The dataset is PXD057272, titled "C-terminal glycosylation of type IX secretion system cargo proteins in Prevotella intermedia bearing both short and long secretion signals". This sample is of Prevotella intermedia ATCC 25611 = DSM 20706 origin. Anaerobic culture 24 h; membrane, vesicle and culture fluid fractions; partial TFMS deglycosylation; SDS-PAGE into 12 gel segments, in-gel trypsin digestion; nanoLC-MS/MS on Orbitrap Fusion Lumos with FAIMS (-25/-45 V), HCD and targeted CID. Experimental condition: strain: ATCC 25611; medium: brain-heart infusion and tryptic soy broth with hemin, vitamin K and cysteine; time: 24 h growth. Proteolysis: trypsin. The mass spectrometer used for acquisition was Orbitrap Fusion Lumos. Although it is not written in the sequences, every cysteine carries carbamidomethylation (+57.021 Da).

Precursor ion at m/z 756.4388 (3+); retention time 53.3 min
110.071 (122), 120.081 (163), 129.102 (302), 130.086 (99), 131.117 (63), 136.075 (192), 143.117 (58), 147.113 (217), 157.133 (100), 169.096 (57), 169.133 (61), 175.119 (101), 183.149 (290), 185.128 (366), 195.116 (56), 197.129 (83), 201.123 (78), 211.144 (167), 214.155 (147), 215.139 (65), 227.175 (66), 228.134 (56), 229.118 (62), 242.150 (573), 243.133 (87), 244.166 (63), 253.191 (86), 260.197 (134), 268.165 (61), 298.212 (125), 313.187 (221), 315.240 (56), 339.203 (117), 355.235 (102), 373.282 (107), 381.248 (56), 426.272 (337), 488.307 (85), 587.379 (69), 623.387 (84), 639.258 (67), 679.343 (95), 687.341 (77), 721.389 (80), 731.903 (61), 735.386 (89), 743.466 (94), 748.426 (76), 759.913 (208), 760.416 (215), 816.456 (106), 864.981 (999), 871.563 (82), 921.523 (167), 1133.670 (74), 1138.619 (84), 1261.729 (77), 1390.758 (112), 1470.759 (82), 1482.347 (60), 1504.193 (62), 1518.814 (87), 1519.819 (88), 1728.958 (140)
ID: IAIQIPIGAEENFKGVVDLIK 99%
Explained intensity: 74%; Bonds covered: 14 of 20; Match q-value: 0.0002; Neutral mass: 2266.295 Da; Specificity: one end was not made by the enzyme; Stretches of unproven order: I1-A2, G8-A9, E10-F13, G15-V16
Ion assignments:
864.981  y16++
242.150  int IQ
185.128  b2+
426.272  b4+
129.102  y1-H2O+
183.149  int IP-CO
313.187  int AIQ
147.113  y1+
760.416  y14++ 13C
759.913  y14++
921.523  y17++
211.144  int IP
120.081  imm(F)
214.155  int IQ-CO
1728.958  y16+
260.197  y2+
298.212  b3+
339.203  int QIP
1390.758  y12+
373.282  y3+
816.456  y15++
355.235  int IQI
157.133  a2+
130.086  y1-NH3+
743.466  y7+
1519.819  y14+ 13C
1518.814  y14+
488.307  y4+
871.563  y8+
201.123  int DL-CO
587.379  y5+
227.175  int LI
229.118  int DL
268.165  int PIG
381.248  int IPIG